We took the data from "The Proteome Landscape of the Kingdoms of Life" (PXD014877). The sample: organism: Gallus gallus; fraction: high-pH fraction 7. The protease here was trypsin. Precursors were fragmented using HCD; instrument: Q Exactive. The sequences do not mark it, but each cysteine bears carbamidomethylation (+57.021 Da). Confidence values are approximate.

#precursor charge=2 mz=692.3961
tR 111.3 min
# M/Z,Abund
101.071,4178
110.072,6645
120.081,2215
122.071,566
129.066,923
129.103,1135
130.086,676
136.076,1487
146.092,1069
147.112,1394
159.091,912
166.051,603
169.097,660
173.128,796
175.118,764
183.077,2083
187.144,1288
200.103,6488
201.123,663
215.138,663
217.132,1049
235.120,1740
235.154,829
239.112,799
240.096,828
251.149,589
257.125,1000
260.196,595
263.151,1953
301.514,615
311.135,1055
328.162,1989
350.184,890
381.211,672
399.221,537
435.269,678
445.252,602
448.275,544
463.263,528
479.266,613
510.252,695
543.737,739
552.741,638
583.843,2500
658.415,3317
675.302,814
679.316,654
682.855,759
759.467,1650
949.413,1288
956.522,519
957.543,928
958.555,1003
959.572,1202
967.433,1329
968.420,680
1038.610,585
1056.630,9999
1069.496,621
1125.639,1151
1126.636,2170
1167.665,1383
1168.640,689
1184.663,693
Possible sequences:
1) AQQPSLTPLSTIK, 0.99
Chemical formula: C61H106N16O20
Calculated mass: 1382.7769 Da
Precursor error: +0.5 ppm
Bond coverage: 8 of 12
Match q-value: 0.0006
Order not shown by the fragments: A1-Q2, S5-L6, P8-L9, S10-T11
Marked peaks:
y10 1056.630
b2 200.103
immonium Q 101.071
y6 658.415
y11-H2O^2 583.843
b2-NH3 183.077
b3 328.162
y7 759.467
y1 147.112
y11-NH3 1167.665
y9 959.572
y1-H2O 129.103
b3-NH3 311.135
y1-NH3 130.086
y2 260.196
y10-H2O 1038.610
y4 448.275
int(PSLT) 399.221